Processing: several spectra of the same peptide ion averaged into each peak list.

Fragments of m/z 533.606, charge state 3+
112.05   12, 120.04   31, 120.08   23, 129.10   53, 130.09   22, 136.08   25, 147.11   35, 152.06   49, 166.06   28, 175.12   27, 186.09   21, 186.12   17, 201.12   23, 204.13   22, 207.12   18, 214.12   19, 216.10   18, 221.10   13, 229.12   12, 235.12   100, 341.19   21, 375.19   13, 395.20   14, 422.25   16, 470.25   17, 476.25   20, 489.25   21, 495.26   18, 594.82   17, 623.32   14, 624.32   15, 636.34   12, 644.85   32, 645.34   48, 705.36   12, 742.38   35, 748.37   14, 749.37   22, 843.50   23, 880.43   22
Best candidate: PHVNV[+31.9898]GTIGHVDHGK
Confidence in the match: highly likely
Modified residues: dioxidation on V5
Theoretical neutral mass: 1597.7961 Da
Explained intensity: 37%
Stretches of unproven order: P1-H2, V3-I8, G9-D12
Identified fragments:
- 129.10: y1-H2O
- 130.09: y1-NH3
- 147.11: y1
- 186.12: y2-H2O
- 204.13: y2
- 207.12: a2
- 235.12: b2
- 341.19: y3
- 375.19: y7²⁺
- 742.38: y14-H2O²⁺
- 749.37: y7

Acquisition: Sampled organism(s): Escherichia coli. The technique used to fragment the peptides was HCD.